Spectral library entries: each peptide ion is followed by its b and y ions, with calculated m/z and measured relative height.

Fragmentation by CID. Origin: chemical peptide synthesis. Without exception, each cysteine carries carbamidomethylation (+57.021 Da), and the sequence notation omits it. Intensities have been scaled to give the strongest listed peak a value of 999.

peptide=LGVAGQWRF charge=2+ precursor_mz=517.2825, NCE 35
508.27,999 <y_3>
693.35,819 <y_5>
434.74,669 <b_8(2+)>
764.38,559 <y_6>
432.23,320 <y_7(2+)>
270.18,180 <b_3>
636.33,160 <y_4>
398.24,150 <b_5>
322.19,140 <y_2>
341.22,140 <b_4>
166.09,130 <y_1>
868.48,120 <b_8>
460.74,70 <y_8(2+)>
863.45,70 <y_7>
920.47,70 <y_8>
171.11,50 <b_2>
712.38,40 <b_7>
382.70,30 <y_6(2+)>
526.30,30 <b_6>
347.18,10 <y_5(2+)>

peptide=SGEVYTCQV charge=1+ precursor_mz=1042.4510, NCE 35
925.37,999 <b_8>
670.29,360 <y_5>
797.31,330 <b_7>
507.22,210 <y_4>
769.35,190 <y_6>
637.28,160 <b_6>
406.18,120 <y_3>
536.24,30 <b_5>
898.40,30 <y_7>

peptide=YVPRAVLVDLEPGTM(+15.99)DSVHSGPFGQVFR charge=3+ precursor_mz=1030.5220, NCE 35
917.93,999 <y_17(2+)>
1255.70,819 <b_11>
994.51,606 <y_9>
1013.58,573 <b_9>
907.48,426 <y_8>
1131.57,279 <y_10>
850.46,229 <y_7>
886.95,164 <b_16(2+)>
566.29,147 <y_10(2+)>
1092.04,147 <b_20(2+)>
898.55,131 <b_8>
1120.55,131 <b_21(2+)>
659.34,115 <y_12(2+)>
980.00,115 <b_18(2+)>
1048.53,115 <b_19(2+)>
1126.66,115 <b_10>
840.89,98 <y_15(2+)>
1458.22,98 <b_27(2+)>
790.37,82 <y_14(2+)>
606.34,65 <y_5>
686.40,65 <b_6>
716.85,65 <y_13(2+)>
799.48,65 <b_7>
982.45,65 <y_18(2+)>
1146.04,65 <y_21(2+)>
1230.64,65 <y_11>
1242.61,65 <b_23(2+)>
1252.12,65 <y_23(2+)>
1317.67,65 <y_12>
1384.69,65 <b_26(2+)>
587.33,49 <b_5>
829.43,49 <b_15(2+)>
869.40,49 <y_16(2+)>
930.46,49 <b_17(2+)>
1096.51,49 <y_20(2+)>
1202.58,49 <y_22(2+)>
1365.69,49 <y_25(2+)>
1414.21,49 <y_26(2+)>
454.24,33 <y_8(2+)>
549.31,33 <y_4>
705.39,33 <b_13(2+)>
753.40,33 <y_6>
1271.13,33 <b_24(2+)>
1287.64,33 <y_24(2+)>
1335.16,33 <b_25(2+)>
1352.76,33 <b_12>
1432.70,33 <y_13>
1579.73,33 <y_14>
1772.89,33 <b_16>
1958.99,33 <b_18>
516.29,16 <b_4>
563.83,16 <b_10(2+)>
615.82,16 <y_11(2+)>
1038.99,16 <y_19(2+)>
1510.83,16 <b_14>
1657.86,16 <b_15>
1834.85,16 <y_17>

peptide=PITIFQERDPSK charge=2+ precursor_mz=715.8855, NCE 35
1100.57,999 <b_9>
331.20,420 <y_3>
1006.50,250 <y_8>
610.82,180 <y_10(2+)>
602.33,170 <y_5>
700.40,150 <b_6>
859.43,120 <y_7>
1220.63,110 <y_10>
642.83,100 <b_11(2+)>
731.37,90 <y_6>
667.36,70 <y_11(2+)>
985.55,70 <b_8>
1284.66,70 <b_11>
312.19,60 <b_3>
829.45,60 <b_7>
1119.58,60 <y_9>
550.79,40 <b_9(2+)>
234.14,30 <y_2>
425.28,30 <b_4>
430.22,30 <y_7(2+)>
503.75,30 <y_8(2+)>
560.29,30 <y_9(2+)>
572.34,30 <b_5>
211.14,20 <b_2>
446.22,20 <y_4>
599.32,20 <b_10(2+)>
1197.63,20 <b_10>

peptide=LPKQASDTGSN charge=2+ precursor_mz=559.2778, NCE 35
502.74,999 <y_10(2+)>
493.19,575 <y_5>
740.39,575 <b_7>
378.16,363 <y_4>
538.33,333 <b_5>
985.49,333 <b_10>
841.44,212 <b_8>
898.46,182 <b_9>
580.22,151 <y_6>
625.37,151 <b_6>
907.41,151 <y_9>
220.09,91 <y_2>
339.24,91 <b_3>
467.30,91 <b_4>
651.26,91 <y_7>
211.14,61 <b_2>
277.11,61 <y_3>
449.74,61 <b_9(2+)>
779.32,61 <y_8>
1004.46,61 <y_10>
421.22,30 <b_8(2+)>

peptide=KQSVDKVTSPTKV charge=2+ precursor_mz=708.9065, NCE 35
650.37,999 <b_12(2+)>
644.86,579 <y_12(2+)>
859.52,539 <y_8>
1160.65,500 <y_11>
973.53,300 <b_9>
632.36,250 <y_6>
974.55,240 <y_9>
886.50,230 <b_8>
1171.63,210 <b_11>
531.31,200 <y_5>
558.29,180 <b_5>
586.32,170 <b_11(2+)>
444.28,160 <y_4>
686.38,150 <b_6>
785.45,140 <b_7>
731.43,80 <y_7>
1070.58,70 <b_10>
246.18,60 <y_2>
535.80,50 <b_10(2+)>
1288.71,50 <y_12>
343.70,40 <b_6(2+)>
347.23,40 <y_3>
257.16,30 <b_2>
487.78,30 <y_9(2+)>
537.31,30 <y_10(2+)>
1073.62,30 <y_10>
580.83,20 <y_11(2+)>

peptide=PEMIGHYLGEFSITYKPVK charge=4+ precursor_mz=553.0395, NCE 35
661.69,999 <y_17(3+)>
691.39,809 <y_12(2+)>
735.44,779 <y_6>
634.39,739 <y_5>
772.92,589 <y_13(2+)>
681.31,360 <b_12(2+)>
333.16,350 <b_6(2+)>
665.31,340 <b_6>
704.70,330 <y_18(3+)>
414.69,290 <b_7(2+)>
471.33,290 <y_4>
541.82,260 <y_9(2+)>
564.26,260 <b_10(2+)>
618.00,240 <y_16(3+)>
637.80,230 <b_11(2+)>
737.86,220 <b_13(2+)>
227.10,180 <b_2>
343.23,170 <y_3>
368.22,160 <y_6(2+)>
869.91,140 <b_15(2+)>
424.77,130 <y_7(2+)>
655.33,130 <b_17(3+)>
848.52,120 <y_7>
515.62,100 <y_13(3+)>
828.37,100 <b_7>
688.35,90 <b_18(3+)>
358.14,80 <b_3>
468.28,70 <y_8(2+)>
499.74,70 <b_9(2+)>
606.34,70 <y_10(2+)>
935.56,70 <y_8>
528.25,50 <b_5>
561.30,50 <y_14(3+)>
461.26,40 <y_12(3+)>
788.38,40 <b_14(2+)>
926.50,40 <y_16(2+)>
941.45,40 <b_8>
1127.52,40 <b_10>
317.70,30 <y_5(2+)>
1082.62,30 <y_9>
423.57,20 <y_11(3+)>
841.45,20 <y_14(2+)>
1274.59,20 <b_11>
246.18,10 <y_2>
404.56,10 <y_10(3+)>
933.96,10 <b_16(2+)>

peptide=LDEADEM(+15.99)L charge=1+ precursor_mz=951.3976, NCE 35
820.30,999 <b_7>
673.27,509 <b_6>
544.22,170 <b_5>
523.21,130 <y_4>
408.18,60 <y_3>
279.14,40 <y_2>
429.20,40 <b_4>
838.31,40 <y_7>
358.16,10 <b_3>

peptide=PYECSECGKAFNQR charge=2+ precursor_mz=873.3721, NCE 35
635.33,999 <y_5>
980.47,829 <y_8>
743.31,689 <y_12(2+)>
678.79,559 <y_11(2+)>
564.29,480 <y_4>
824.85,480 <y_13(2+)>
820.44,460 <y_7>
1111.42,450 <b_9>
1196.55,420 <y_10>
1356.58,280 <y_11>
1109.52,260 <y_9>
390.17,220 <b_3>
1182.46,220 <b_10>
550.20,180 <b_4>
417.22,170 <y_3>
1329.52,170 <b_11>
766.27,150 <b_6>
763.42,140 <y_6>
1485.62,140 <y_12>
598.78,120 <y_10(2+)>
926.30,110 <b_7>
1571.63,100 <b_13>
1443.57,80 <b_12>
303.18,50 <y_2>
637.23,50 <b_5>
983.32,40 <b_8>
1648.68,40 <y_13>
261.12,30 <b_2>
490.74,30 <y_8(2+)>
556.21,30 <b_9(2+)>
786.32,30 <b_13(2+)>
722.29,20 <b_12(2+)>
410.72,10 <y_7(2+)>

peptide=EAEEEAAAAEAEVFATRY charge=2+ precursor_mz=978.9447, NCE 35
888.41,999 <b_17(2+)>
657.34,641 <y_5>
1300.55,490 <b_13>
1156.56,377 <y_10>
872.36,339 <b_9>
1085.53,339 <y_9>
756.40,302 <y_6>
801.33,283 <b_8>
956.48,283 <y_8>
1447.62,283 <b_14>
510.27,264 <y_4>
885.45,245 <y_7>
1201.49,245 <b_12>
1227.60,245 <y_11>
1072.44,189 <b_11>
1001.41,170 <b_10>
730.29,151 <b_7>
1518.66,151 <b_15>
439.23,132 <y_3>
659.25,132 <b_6>
1298.64,132 <y_12>
1619.71,94 <b_16>
338.18,75 <y_2>
330.13,38 <b_3>
459.17,38 <b_4>
588.21,38 <b_5>
614.30,38 <y_11(2+)>
914.42,38 <y_17(2+)>
1369.67,38 <y_13>
543.27,19 <y_9(2+)>
578.79,19 <y_10(2+)>
685.34,19 <y_13(2+)>

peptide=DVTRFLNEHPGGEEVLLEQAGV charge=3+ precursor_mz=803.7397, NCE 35
953.99,999 <b_17(2+)>
897.44,645 <b_16(2+)>
1082.54,645 <b_19(2+)>
1018.51,625 <b_18(2+)>
840.90,312 <b_15(2+)>
1118.06,271 <b_20(2+)>
1146.57,271 <b_21(2+)>
1147.59,146 <y_21(2+)>
503.25,62 <y_5>
616.33,62 <y_6>
729.41,62 <y_7>
374.20,42 <y_4>
726.85,42 <b_13(2+)>
782.39,42 <y_15(2+)>
732.40,21 <b_6>

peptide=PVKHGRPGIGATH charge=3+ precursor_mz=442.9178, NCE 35
501.77,999 <y_10(2+)>
565.81,589 <y_11(2+)>
433.24,430 <y_9(2+)>
586.34,360 <b_12(2+)>
404.72,210 <y_8(2+)>
325.22,130 <b_3>
519.30,90 <b_5>
615.35,90 <y_12(2+)>
535.81,80 <b_11(2+)>
156.08,60 <y_1>
129.07,50 <y_2(2+)>
197.13,50 <b_2>
471.79,50 <b_9(2+)>
462.28,40 <b_4>
652.34,40 <y_7>
808.44,40 <y_8>
338.21,30 <b_6(2+)>
385.18,30 <y_4>
257.12,20 <y_2>
415.24,20 <b_8(2+)>
675.40,20 <b_6>
829.48,20 <b_8>
555.29,10 <y_6>

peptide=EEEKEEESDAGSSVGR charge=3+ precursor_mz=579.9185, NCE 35
562.29,999 <y_6>
418.24,264 <y_4>
505.27,230 <y_5>
553.21,161 <b_9(2+)>
633.33,161 <y_7>
331.21,126 <y_3>
617.24,92 <b_11(2+)>
660.76,92 <b_12(2+)>
232.14,69 <y_2>
740.33,57 <y_14(2+)>
704.27,46 <b_13(2+)>
748.36,46 <y_8>
588.73,34 <b_10(2+)>
317.17,23 <y_7(2+)>
374.68,23 <y_8(2+)>
482.72,23 <y_10(2+)>
495.70,23 <b_8(2+)>
516.23,23 <b_4>
547.24,23 <y_11(2+)>
675.81,23 <y_13(2+)>
753.81,23 <b_14(2+)>
782.32,23 <b_15(2+)>
835.39,23 <y_9>
903.36,23 <b_7>
253.14,11 <y_5(2+)>
259.09,11 <b_2>
388.14,11 <b_3>
452.18,11 <b_7(2+)>
645.27,11 <b_5>
774.32,11 <b_6>

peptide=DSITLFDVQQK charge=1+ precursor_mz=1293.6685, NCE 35
1178.64,999 <y_10>
502.30,519 <y_4>
764.39,370 <y_6>
978.53,370 <y_8>
617.33,320 <y_5>
877.48,220 <y_7>
891.45,200 <b_8>
792.38,140 <b_7>
1019.50,130 <b_9>
1147.56,120 <b_10>
677.35,100 <b_6>
403.23,90 <y_3>
1091.61,80 <y_9>
530.28,50 <b_5>
417.20,30 <b_4>